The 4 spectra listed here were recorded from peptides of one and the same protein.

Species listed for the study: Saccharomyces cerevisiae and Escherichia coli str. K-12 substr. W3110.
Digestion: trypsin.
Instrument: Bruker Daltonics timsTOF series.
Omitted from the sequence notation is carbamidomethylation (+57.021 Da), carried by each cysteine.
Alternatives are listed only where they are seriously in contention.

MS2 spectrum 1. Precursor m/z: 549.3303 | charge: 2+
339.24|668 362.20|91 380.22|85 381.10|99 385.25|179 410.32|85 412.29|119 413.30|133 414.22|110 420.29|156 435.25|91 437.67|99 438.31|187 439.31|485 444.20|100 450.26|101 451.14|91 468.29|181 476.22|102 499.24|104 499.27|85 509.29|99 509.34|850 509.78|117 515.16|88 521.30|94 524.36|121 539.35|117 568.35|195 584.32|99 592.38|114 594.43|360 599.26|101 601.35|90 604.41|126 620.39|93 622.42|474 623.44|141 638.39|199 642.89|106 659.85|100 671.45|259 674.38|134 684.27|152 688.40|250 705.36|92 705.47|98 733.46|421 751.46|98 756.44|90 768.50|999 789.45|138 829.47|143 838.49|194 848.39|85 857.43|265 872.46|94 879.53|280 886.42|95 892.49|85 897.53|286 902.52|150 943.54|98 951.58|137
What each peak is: y6 at 671.45, y7 at 768.50, y8 at 897.53, b8 at 838.49, b9 at 951.58, y7-NH3 at 751.46, y8-H2O at 879.53
Putative peptide: SIEPLKVALQ [98%]

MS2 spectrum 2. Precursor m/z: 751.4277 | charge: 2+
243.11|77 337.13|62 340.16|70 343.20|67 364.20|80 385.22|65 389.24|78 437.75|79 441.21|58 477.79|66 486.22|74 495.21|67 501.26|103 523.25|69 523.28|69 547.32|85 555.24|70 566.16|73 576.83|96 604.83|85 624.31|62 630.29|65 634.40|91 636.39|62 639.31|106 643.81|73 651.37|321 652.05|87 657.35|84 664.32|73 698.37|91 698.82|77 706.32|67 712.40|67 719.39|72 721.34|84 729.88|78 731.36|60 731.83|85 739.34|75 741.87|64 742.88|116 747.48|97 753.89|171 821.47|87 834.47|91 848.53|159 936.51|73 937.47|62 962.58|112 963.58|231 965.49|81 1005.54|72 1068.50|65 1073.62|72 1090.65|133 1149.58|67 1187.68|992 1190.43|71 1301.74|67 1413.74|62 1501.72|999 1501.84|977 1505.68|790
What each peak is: y5 at 634.40, y6 at 747.48, y7 at 848.53, y8 at 962.58, y9 at 1090.65, y10 at 1187.68, y11 at 1301.74, y11²⁺ at 651.37, y9-NH3 at 1073.62, b5-NH3 at 523.25, precursor at 1501.84, int. NPQ at 340.16, int. TNPQ at 441.21
Putative peptide: VTNPQNTLFAIKR [99%]

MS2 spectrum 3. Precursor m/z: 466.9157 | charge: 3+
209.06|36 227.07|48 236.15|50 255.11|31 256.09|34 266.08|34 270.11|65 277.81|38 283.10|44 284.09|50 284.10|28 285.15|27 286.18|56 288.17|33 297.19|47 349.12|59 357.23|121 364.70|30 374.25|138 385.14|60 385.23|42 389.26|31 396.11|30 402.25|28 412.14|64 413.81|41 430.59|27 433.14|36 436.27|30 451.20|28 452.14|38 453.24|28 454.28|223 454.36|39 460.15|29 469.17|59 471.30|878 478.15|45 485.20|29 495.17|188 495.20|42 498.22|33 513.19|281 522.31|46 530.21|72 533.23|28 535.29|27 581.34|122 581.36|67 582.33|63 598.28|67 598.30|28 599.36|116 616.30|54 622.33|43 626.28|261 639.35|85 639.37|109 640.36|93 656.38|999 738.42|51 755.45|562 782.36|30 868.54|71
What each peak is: y3 at 374.25, y4 at 471.30, y4²⁺ at 236.15, y5 at 599.36, y6 at 656.38, y7 at 755.45, y8 at 868.54, y2-NH3 at 286.18, y3-NH3 at 357.23, y4-NH3 at 454.28, y5-NH3 at 582.33, y6-NH3 at 639.35, y7-NH3 at 738.42, b2-NH3 at 227.07, b3-H2O at 283.10, b3-NH3 at 284.09, b4-H2O at 412.14, b5-H2O at 513.19, b6-H2O at 626.28, b8-H2O at 782.36, int. PAK at 297.19
Putative peptide: QDGETLVGQPAKR [99%]

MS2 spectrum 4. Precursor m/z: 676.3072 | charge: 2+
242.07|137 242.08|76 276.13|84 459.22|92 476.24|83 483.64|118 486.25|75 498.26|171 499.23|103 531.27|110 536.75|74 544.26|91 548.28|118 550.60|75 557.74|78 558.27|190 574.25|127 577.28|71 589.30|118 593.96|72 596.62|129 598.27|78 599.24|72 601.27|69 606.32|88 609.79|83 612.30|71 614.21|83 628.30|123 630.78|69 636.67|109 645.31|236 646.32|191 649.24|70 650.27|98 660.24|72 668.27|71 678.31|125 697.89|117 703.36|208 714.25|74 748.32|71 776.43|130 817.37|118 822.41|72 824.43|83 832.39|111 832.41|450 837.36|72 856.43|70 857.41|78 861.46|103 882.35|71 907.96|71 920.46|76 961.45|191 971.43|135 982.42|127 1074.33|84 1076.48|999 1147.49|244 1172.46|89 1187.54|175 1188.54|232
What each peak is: y4 at 476.24, y6 at 703.36, y7 at 832.41, y8 at 961.45, y9 at 1076.48, b2 at 276.13, b5 at 649.24, b9 at 1147.49, b9²⁺ at 574.25, y4-NH3 at 459.22
Putative peptide: FQDEEVQRDVS [99%]

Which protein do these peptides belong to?
Chaperone protein DnaK (dnaK, P0A6Z0, Escherichia coli).

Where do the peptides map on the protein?
QDGETLVGQPAKR (44-56), VTNPQNTLFAIKR (59-71), FQDEEVQRDVS (77-87), SIEPLKVALQ (316-325).

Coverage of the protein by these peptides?
7% coverage, from 47 of 638 residues.